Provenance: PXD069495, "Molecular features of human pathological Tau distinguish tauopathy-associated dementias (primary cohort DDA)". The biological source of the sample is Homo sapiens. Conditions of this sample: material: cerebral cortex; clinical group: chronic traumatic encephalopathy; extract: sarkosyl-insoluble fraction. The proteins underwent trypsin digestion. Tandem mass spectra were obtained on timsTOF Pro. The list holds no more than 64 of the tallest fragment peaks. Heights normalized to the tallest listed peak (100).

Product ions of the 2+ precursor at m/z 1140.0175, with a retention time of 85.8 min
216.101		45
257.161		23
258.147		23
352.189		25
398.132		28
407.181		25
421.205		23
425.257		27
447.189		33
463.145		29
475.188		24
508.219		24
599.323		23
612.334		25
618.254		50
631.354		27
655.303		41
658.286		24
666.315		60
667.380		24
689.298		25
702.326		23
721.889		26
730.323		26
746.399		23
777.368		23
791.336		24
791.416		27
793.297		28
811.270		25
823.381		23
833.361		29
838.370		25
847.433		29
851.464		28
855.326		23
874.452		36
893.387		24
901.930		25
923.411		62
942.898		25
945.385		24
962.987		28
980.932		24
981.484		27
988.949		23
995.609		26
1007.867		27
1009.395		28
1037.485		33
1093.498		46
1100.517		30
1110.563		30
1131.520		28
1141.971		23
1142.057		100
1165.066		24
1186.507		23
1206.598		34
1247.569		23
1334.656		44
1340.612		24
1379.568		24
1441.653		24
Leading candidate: LMYFC[+71.0371]TDQLGLEQDFEQK (highly likely)
Formula: C101H151N23O33S2
Theoretical neutral mass: 2278.0286 Da
Bond coverage: 5 of 17
Precursor neutral mass: 2278.020 Da
Fragment ions:
257.161  y2-18
258.147  y2-17
666.315  y5
923.411  y7
945.385  b7
1093.498  y9
1131.520  prec-17^2
1186.507  b9
1206.598  y10
1334.656  y11